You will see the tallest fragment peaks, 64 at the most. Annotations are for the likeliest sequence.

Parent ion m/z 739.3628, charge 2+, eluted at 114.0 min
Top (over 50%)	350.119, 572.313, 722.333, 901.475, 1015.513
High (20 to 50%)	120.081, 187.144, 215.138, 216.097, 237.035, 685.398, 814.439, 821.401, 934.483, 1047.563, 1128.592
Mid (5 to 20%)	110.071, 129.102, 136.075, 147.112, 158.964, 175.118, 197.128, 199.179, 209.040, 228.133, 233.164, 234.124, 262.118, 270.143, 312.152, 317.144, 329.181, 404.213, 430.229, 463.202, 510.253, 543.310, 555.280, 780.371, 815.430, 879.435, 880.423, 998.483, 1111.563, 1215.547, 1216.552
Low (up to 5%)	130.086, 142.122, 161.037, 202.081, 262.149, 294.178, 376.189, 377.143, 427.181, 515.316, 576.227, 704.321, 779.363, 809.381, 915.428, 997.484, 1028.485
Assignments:
175.118,y1
262.149,y2
376.189,y3
572.313,y5
685.398,y6
814.439,y7
901.475,y8
1015.513,y9
1128.592,y10
237.035,b2
350.119,b3
463.202,b4
555.280,y5-NH3
998.483,y9-NH3
1111.563,y10-NH3
209.040,a2
197.128,int(PV)
202.081,int(NS)
228.133,int(LN)
Candidate: SC[+45.9877]ILNSELPVNSR
Assignment confidence: 99%
Runners-up: none found
Formula: C60H104N18O21S2 | Calculated mass: 1476.7065 Da | Precursor error: +3.1 ppm | Measured neutral mass: 1476.711 Da

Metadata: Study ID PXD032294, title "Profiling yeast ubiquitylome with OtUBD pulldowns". The analysed material came from Saccharomyces cerevisiae. Experimental condition: material: whole cell lysate, affinity pulldown eluate; medium: YPD; time: mid-exponential phase. Proteins were proteolysed with trypsin. Instrument used: Q Exactive.